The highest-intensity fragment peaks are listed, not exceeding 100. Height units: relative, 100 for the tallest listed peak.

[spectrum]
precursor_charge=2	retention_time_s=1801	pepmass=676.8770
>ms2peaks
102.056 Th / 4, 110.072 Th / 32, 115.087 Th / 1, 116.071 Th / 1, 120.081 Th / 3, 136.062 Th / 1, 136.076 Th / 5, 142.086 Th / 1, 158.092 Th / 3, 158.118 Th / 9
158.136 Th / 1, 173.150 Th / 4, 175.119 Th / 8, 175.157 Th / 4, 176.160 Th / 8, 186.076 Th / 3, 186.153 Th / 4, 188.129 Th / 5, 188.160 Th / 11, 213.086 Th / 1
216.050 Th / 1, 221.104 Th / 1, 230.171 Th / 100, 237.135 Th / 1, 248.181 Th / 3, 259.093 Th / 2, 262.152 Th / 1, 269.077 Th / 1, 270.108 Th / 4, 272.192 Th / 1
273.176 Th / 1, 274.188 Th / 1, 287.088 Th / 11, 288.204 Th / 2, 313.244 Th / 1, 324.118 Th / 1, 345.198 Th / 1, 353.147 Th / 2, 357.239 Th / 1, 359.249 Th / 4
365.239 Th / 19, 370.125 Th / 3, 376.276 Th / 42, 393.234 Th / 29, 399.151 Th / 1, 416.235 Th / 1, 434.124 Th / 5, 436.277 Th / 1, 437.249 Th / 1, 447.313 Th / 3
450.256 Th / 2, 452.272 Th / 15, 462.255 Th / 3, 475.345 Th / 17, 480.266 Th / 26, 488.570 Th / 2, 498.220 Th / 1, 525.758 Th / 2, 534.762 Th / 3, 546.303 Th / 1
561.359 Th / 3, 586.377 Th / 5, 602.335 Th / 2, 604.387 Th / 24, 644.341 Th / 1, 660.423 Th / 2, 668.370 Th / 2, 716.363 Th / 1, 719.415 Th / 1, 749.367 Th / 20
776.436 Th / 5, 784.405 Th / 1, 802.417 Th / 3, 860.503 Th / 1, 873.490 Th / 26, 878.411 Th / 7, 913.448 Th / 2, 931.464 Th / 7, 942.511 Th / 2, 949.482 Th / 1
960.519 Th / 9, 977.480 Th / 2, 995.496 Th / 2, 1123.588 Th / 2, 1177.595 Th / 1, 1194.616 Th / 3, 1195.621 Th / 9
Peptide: (+229.16)-YSPGDEVK(+229.16)
Conf.: firm, 99%
Elemental formula: C55[13C]8H99N11[15N]2O19
Monoisotopic mass: 1351.7389 Da
Precursor mass error: +0.4 ppm
Share of listed intensity explained: 65%
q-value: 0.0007
Protein match: Protein RRP5 homolog (Pdcd11, Q6NS46)
Location: 497-504
Organism: Mus musculus
Observed mass: 1351.739 Da
Peak annotations:
102.056	E immonium
136.076	Y immonium
230.171	whole tag
270.108	int PGD
359.249	y1-17
365.239	a1
376.276	y1
393.234	b1
399.151	int PGDE
437.249	y6(2+)
452.272	a2
462.255	b2-18
475.345	y2
480.266	b2
498.220	int PGDEV
586.377	y3-18
604.387	y3
668.370	parent-17(2+)
719.415	y4
749.367	b5
776.436	y5
873.490	y6
878.411	b6
942.511	y7-18
949.482	a7
960.519	y7
977.480	b7

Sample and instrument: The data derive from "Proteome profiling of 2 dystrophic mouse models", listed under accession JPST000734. Organism of origin: Mus musculus. The sample: strain: C57BL/6 background; material: tibialis anterior muscle; health: mixed: healthy and Duchenne muscular dystrophy models; multiplexed genotypes: wild type, mdx, mdx52 (3 mice each); fraction: IEF fraction 39. enzyme=trypsin. The instrument in this experiment was Q Exactive; ions were fragmented by HCD.